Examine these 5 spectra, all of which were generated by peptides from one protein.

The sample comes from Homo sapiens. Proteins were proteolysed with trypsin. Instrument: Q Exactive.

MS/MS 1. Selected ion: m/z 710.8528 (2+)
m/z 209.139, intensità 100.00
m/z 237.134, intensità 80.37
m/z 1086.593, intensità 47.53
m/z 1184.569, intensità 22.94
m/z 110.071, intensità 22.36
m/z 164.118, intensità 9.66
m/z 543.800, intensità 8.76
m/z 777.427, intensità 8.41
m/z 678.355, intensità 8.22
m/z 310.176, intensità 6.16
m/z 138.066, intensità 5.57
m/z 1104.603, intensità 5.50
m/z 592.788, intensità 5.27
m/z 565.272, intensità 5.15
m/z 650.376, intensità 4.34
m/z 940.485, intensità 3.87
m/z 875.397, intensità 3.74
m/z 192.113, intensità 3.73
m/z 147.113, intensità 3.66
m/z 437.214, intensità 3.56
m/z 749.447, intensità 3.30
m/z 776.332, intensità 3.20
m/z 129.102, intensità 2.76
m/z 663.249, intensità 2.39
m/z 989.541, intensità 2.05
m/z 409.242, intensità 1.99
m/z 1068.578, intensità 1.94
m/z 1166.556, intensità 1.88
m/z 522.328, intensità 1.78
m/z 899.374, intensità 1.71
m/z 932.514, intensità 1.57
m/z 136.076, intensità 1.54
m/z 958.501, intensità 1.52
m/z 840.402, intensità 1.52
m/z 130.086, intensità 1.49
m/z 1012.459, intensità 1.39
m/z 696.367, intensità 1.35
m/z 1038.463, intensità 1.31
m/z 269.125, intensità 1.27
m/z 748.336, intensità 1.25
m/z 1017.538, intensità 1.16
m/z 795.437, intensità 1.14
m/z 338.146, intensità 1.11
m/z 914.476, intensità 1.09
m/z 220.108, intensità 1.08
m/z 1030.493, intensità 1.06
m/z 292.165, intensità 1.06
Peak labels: y1 at 147.113, y2 at 310.176, y3 at 409.242, y4 at 522.328, y6 at 749.447, y9 at 1030.493, y11 at 1184.569, y11++ at 592.788, b2 at 237.134, b9 at 899.374, b10 at 1012.459, y1-H2O at 129.102, y1-NH3 at 130.086, y2-H2O at 292.165, y9-H3PO4 at 932.514, y10-H3PO4 at 989.541, y11-H3PO4 at 1086.593, y11-H2O at 1166.556, y11-H3PO4++ at 543.800, b10-H3PO4 at 914.476, a2 at 209.139, int. PGGG at 269.125, imm H at 110.071, imm Y at 136.076
Peptide call: HVPGGGS[Phospho]VQIVYK
Confidence: 99%
Alternatives: none

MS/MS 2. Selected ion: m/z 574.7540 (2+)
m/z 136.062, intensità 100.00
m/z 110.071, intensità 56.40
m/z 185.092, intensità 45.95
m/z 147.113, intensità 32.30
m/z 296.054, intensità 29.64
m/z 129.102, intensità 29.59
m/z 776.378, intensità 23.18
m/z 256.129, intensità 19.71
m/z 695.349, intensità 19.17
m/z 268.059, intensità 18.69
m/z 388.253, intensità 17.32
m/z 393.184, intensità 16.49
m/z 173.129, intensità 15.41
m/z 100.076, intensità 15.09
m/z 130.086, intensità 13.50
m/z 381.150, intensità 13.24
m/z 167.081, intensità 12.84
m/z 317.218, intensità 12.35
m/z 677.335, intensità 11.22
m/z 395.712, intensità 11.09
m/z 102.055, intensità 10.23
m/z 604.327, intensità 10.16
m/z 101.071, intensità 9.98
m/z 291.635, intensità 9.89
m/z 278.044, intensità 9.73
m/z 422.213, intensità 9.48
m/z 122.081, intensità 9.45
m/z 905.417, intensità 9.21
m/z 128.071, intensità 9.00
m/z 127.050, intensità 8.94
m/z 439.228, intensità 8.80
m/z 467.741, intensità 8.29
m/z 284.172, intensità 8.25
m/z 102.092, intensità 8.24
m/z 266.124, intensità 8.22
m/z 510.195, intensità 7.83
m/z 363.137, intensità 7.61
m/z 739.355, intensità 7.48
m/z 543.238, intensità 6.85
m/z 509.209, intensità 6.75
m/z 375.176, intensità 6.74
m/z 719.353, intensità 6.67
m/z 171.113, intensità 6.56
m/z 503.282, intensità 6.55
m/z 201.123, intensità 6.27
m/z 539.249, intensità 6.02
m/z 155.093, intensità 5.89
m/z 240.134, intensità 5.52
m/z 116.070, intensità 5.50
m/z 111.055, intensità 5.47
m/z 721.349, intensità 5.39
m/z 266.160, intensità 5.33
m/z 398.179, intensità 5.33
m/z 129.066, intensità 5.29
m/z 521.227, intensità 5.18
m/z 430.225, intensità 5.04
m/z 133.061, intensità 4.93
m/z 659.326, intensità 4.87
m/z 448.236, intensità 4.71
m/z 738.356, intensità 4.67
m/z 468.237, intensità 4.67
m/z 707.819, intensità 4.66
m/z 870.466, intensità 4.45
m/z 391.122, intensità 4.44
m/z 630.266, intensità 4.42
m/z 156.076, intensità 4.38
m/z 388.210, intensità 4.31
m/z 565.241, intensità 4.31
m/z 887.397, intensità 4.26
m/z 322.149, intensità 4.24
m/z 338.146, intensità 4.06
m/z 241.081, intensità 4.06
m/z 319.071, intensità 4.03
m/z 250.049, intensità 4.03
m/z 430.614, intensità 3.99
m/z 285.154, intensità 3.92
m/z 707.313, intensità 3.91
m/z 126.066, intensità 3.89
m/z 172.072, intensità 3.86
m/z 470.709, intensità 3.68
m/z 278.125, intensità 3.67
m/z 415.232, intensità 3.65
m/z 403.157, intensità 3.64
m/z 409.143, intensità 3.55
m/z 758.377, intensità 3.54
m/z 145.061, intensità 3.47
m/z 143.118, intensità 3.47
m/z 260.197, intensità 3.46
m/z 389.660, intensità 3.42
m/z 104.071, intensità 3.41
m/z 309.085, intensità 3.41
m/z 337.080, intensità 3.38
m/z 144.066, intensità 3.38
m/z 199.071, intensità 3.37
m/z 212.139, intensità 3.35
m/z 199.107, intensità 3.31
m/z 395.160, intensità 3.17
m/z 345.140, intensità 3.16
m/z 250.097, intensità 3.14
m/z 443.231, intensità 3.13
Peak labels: y1 at 147.113, y2 at 260.197, y3 at 317.218, y4 at 388.253, y5 at 503.282, y6 at 604.327, y7 at 719.353, y8 at 776.378, y9 at 905.417, y1-H2O at 129.102, y1-NH3 at 130.086, y8-H2O at 758.377, y9-H2O at 887.397, a3 at 345.140, imm Q at 101.071, imm E at 102.055
Peptide call: DQEGDTDAGLK
Confidence: 99%
Alternatives: none

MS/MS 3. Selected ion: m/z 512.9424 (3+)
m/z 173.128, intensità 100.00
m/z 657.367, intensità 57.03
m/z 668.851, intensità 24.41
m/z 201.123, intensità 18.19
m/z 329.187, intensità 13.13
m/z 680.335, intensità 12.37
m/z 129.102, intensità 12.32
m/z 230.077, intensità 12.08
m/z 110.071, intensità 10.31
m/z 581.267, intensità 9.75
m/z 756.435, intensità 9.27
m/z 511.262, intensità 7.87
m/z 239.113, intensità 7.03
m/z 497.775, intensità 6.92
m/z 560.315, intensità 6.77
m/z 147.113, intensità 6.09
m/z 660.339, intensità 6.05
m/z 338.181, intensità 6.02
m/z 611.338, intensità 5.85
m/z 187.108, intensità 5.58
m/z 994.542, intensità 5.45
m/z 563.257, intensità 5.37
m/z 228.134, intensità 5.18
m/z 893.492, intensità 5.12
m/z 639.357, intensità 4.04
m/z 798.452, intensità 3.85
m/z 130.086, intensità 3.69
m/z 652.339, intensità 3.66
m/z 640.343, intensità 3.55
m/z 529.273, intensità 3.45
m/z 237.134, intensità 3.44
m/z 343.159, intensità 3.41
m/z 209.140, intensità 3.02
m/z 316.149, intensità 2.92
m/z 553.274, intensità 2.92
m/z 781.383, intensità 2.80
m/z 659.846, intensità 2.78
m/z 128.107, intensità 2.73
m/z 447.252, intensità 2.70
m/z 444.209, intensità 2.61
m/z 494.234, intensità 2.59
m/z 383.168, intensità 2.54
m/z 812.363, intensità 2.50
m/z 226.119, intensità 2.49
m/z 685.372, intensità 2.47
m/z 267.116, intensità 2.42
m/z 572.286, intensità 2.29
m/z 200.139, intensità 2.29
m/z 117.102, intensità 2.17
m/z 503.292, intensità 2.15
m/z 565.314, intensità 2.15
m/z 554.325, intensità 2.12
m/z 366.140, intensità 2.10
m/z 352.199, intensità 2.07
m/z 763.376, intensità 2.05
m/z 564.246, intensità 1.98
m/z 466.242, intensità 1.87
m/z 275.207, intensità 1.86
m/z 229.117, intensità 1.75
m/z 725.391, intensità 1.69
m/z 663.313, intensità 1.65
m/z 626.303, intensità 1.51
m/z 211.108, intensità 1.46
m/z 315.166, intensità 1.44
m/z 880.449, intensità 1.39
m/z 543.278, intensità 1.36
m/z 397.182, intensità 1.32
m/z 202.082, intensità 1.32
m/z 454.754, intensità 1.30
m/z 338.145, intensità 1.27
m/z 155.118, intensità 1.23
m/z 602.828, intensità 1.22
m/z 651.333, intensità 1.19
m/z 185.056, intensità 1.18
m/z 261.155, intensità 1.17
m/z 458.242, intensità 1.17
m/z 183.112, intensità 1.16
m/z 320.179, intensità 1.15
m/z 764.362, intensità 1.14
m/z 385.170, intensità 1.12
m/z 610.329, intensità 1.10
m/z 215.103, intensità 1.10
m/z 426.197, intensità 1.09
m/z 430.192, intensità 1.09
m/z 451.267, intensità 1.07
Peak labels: y1 at 147.113, y2 at 275.207, y5 at 503.292, y6 at 560.315, y7 at 657.367, y7++ at 329.187, y8 at 756.435, y9 at 893.492, y9++ at 447.252, y10 at 994.542, y10++ at 497.775, y12++ at 611.338, y13++ at 668.851, y14++ at 725.391, b2 at 201.123, b3 at 316.149, b4 at 430.192, b5 at 543.278, b7 at 781.383, b8 at 880.449, y1-H2O at 129.102, y1-NH3 at 130.086, y7-NH3 at 640.343, y12-NH3++ at 602.828, y13-H2O++ at 659.846, y13-NH3++ at 660.339, b2-H2O at 183.112, b7-H2O at 763.376, b7-NH3 at 764.362, a2 at 173.128, int. NI-CO at 200.139, int. DN-CO at 202.082, int. HV-CO at 209.140, int. NI at 228.134, int. LD at 229.117, int. DN at 230.077, int. HV at 237.134, int. TH at 239.113, int. THV at 338.181, int. LDN at 343.159, int. ITH at 352.199, int. PGGGN at 383.168, int. DNIT at 444.209, int. ITHV at 451.267, int. NITH at 466.242, int. PGGGNK at 511.262, imm H at 110.071
Peptide call: SLDNITHVPGGGNKK
Confidence: 99%
Alternatives: none

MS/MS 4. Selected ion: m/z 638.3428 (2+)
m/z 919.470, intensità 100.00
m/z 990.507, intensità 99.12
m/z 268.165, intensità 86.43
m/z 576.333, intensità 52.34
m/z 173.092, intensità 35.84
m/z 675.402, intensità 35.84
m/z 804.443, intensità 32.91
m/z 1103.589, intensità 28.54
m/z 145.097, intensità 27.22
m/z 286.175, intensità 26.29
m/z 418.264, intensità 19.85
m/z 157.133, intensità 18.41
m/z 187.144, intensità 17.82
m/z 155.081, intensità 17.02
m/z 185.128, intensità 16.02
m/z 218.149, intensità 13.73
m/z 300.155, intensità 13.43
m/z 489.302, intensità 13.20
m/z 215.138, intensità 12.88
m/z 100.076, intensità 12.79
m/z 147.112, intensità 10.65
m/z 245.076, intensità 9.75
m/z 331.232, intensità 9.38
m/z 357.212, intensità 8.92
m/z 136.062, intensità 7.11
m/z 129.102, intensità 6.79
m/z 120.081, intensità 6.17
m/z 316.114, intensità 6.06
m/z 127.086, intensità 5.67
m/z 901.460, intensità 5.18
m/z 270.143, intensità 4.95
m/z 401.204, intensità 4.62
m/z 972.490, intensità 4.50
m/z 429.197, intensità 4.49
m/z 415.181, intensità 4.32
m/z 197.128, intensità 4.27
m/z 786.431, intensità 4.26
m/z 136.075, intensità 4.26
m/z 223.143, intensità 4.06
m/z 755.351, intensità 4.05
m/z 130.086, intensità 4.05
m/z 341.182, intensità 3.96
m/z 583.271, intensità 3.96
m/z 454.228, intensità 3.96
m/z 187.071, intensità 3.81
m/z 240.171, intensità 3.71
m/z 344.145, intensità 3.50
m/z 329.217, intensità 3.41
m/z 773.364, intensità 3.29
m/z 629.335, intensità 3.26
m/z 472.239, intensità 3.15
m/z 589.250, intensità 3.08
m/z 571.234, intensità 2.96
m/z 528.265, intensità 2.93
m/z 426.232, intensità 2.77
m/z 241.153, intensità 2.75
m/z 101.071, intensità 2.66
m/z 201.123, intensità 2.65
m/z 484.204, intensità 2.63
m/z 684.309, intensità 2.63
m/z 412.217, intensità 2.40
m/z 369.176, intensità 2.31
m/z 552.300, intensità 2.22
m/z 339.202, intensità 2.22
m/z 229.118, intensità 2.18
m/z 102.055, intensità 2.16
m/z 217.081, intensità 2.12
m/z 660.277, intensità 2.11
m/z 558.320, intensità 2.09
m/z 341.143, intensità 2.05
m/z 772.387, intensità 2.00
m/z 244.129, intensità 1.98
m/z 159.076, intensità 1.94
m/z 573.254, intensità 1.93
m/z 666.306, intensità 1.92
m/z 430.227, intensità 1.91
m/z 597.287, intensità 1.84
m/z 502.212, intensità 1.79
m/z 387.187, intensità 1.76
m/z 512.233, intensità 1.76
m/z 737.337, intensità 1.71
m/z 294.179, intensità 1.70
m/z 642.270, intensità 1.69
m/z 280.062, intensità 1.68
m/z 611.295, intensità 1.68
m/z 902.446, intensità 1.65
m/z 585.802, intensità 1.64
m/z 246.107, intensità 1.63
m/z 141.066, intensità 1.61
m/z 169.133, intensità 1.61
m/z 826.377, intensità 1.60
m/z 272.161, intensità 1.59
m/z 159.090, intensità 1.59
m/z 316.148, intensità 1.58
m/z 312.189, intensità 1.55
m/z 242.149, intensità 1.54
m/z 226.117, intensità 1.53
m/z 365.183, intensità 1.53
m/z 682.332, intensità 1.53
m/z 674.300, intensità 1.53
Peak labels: y1 at 147.112, y2 at 218.149, y3 at 331.232, y4 at 418.264, y5 at 489.302, y6 at 576.333, y7 at 675.402, y8 at 804.443, y9 at 919.470, y10 at 990.507, y11 at 1103.589, y11++ at 552.300, b2 at 173.092, b3 at 286.175, b4 at 357.212, b5 at 472.239, y1-H2O at 129.102, y1-NH3 at 130.086, y2-NH3 at 201.123, y6-H2O at 558.320, y8-H2O at 786.431, y9-H2O at 901.460, y9-NH3 at 902.446, y10-H2O at 972.490, b2-H2O at 155.081, b3-H2O at 268.165, b4-H2O at 339.202, b5-H2O at 454.228, b6-H2O at 583.271, b7-H2O at 682.332, a2 at 145.097, a4 at 329.217, parent-H2O++ at 629.335, int. SA-H2O at 141.066, int. LA-CO at 157.133, int. SA at 159.076, int. LA at 185.128, int. AD at 187.071, int. TL-CO at 187.144, int. TL-H2O at 197.128, int. TL at 215.138, int. DE-CO at 217.081, int. EV at 229.118, int. DE at 245.076, int. SAS at 246.107, int. ASL at 272.161, int. LAD at 300.155, int. ADE at 316.114, int. EVS at 316.148, int. DEV at 344.145, int. EVSA at 387.187, int. TLAD at 401.204, int. ADEV at 415.181, int. LADE at 429.197, imm E at 102.055
Peptide call: ATLADEVSASLAK
Confidence: 99%
Alternatives: none

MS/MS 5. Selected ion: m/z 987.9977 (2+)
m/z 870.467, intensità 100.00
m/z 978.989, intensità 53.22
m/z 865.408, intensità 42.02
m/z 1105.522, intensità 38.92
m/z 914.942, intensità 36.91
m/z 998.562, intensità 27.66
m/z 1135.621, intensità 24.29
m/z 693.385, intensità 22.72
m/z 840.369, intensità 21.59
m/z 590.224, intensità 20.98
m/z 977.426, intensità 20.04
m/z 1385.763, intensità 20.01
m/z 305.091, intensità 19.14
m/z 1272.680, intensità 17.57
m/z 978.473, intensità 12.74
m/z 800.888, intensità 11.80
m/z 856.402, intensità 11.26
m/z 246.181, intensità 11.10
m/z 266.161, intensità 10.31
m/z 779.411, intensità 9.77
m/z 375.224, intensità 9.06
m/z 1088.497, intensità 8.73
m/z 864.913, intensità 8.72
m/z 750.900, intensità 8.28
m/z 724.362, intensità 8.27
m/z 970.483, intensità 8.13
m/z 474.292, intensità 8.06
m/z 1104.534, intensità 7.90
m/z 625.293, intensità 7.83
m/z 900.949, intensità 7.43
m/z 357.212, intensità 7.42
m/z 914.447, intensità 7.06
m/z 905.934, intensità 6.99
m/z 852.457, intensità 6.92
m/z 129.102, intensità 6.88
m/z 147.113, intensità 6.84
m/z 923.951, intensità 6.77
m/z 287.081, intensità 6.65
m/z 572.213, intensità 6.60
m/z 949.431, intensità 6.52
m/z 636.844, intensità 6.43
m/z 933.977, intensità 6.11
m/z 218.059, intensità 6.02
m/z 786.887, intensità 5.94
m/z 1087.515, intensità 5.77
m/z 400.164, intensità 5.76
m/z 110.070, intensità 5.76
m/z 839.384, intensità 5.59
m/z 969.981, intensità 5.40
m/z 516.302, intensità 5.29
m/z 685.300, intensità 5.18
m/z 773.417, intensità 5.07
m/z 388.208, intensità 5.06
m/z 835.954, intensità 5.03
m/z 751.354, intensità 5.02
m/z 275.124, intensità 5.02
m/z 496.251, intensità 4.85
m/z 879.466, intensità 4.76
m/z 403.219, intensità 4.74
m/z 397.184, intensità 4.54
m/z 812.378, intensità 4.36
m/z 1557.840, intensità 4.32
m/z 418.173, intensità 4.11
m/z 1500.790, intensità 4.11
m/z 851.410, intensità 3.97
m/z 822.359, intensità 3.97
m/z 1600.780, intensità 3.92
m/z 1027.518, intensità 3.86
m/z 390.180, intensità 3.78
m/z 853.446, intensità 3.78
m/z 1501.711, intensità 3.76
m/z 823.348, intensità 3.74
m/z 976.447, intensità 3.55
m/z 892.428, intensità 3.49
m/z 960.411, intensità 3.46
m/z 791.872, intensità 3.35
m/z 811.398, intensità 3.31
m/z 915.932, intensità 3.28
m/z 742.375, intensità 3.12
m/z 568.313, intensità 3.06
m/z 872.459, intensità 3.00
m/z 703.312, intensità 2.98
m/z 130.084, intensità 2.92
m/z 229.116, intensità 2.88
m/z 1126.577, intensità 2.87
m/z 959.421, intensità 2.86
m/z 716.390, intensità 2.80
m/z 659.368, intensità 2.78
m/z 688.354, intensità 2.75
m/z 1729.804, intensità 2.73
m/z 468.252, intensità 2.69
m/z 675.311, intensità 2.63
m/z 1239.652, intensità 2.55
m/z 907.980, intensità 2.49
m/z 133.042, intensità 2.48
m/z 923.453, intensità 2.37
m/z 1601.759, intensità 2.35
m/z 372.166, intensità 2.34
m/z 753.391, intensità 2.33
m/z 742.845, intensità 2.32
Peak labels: y1 at 147.113, y2 at 246.181, y3 at 375.224, y4 at 474.292, y6 at 659.368, y7 at 716.390, y8 at 773.417, y9 at 870.467, y10 at 998.562, y11 at 1135.621, y11++ at 568.313, y12 at 1272.680, y12++ at 636.844, y13 at 1385.763, y13++ at 693.385, y14 at 1500.790, y14++ at 750.900, y15++ at 779.411, y16++ at 835.954, y17++ at 879.466, y18++ at 907.980, b2 at 218.059, b3 at 305.091, b4 at 418.173, b6 at 590.224, b7 at 703.312, b8 at 840.369, b9 at 977.426, b10 at 1105.522, b15++ at 751.354, b16++ at 800.888, b17 at 1729.804, b17++ at 865.408, b18++ at 914.942, y1-H2O at 129.102, y1-NH3 at 130.084, y3-H2O at 357.212, y9-H2O at 852.457, y9-NH3 at 853.446, b3-H2O at 287.081, b4-H2O at 400.164, b6-H2O at 572.213, b7-H2O at 685.300, b8-H2O at 822.359, b8-NH3 at 823.348, b9-H2O at 959.421, b10-H2O at 1087.515, b10-NH3 at 1088.497, b15-NH3++ at 742.845, b17-H2O++ at 856.402, b18-H2O++ at 905.934, a1 at 133.042, a4 at 390.180, a7 at 675.311, a8 at 812.378, a9 at 949.431, parent-H2O++ at 978.989, int. HK at 266.161, int. HH at 275.124, int. IHH at 388.208, int. PGGGQ at 397.184, int. HHK at 403.219, int. PGGGQV at 496.251, int. IHHK at 516.302, imm H at 110.070
Peptide call: C[Carbamidomethyl]GSLGN[Deamidated]IHHKPGGGQVEVK
Confidence: 99%
Alternatives: none

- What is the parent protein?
  Microtubule-associated protein tau (MAPT, P10636).

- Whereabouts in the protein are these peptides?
  DQEGDTDAGLK (34-44), HVPGGGSVQIVYK (616-628), CGSLGNIHHKPGGGQVEVK (639-657), SLDNITHVPGGGNKK (673-687), ATLADEVSASLAK (743-755).

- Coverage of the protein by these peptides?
  9%, that is 71 of 758 residues.